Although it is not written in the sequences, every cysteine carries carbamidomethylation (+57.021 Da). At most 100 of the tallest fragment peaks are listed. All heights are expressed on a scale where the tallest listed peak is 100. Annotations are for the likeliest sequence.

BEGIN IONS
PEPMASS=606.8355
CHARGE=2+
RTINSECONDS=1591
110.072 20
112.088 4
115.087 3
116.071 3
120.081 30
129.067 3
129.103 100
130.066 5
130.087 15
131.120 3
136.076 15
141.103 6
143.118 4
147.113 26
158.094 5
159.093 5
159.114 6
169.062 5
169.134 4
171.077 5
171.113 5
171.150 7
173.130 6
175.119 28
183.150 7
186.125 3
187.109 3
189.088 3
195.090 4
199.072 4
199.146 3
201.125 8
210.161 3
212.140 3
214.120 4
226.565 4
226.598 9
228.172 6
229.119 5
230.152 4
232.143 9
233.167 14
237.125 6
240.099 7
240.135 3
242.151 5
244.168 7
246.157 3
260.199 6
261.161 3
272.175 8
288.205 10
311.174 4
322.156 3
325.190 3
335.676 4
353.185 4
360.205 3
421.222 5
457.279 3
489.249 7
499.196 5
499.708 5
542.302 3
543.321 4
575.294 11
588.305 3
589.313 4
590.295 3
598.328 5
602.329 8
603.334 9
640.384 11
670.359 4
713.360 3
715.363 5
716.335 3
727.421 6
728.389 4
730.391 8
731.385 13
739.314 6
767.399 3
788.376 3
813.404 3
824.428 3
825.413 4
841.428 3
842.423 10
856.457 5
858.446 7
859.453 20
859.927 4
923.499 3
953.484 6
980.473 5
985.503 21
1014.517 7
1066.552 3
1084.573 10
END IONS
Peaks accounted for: 147.113 y1 +K, 260.199 y2 +L, 640.384 y5 +PPW, 727.421 y6 +S, 856.457 y7 +E, 985.503 y8 +E, 1084.573 y9 +V, 228.172 b2 +KV, 335.676 b6^2, 767.399 b7 +P, 953.484 b8 +W, 1066.552 b9 +L, 129.103 y1-18, 130.087 y1-17, 210.161 b2-18, 598.328 parent-17^2, 159.093 imm. W
Rank 1: KVEESPPWLK [99%]
Modifications: none; Calculated monoisotopic mass: 1211.6550 Da; Precursor error: +1.2 ppm; Explained intensity: 31%; Cleavages seen: 9 of 9; Species: Arabidopsis thaliana; Order not shown by the fragments: none

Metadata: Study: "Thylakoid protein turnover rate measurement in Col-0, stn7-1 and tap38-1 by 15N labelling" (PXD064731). The sample was sourced from Arabidopsis thaliana. Recorded for this sample: strain: Col-0; genotype: wild type; treatment: 15N metabolic labelling. Digestion enzyme: trypsin. Fragment spectra were generated by HCD and measured on Orbitrap Exploris 240.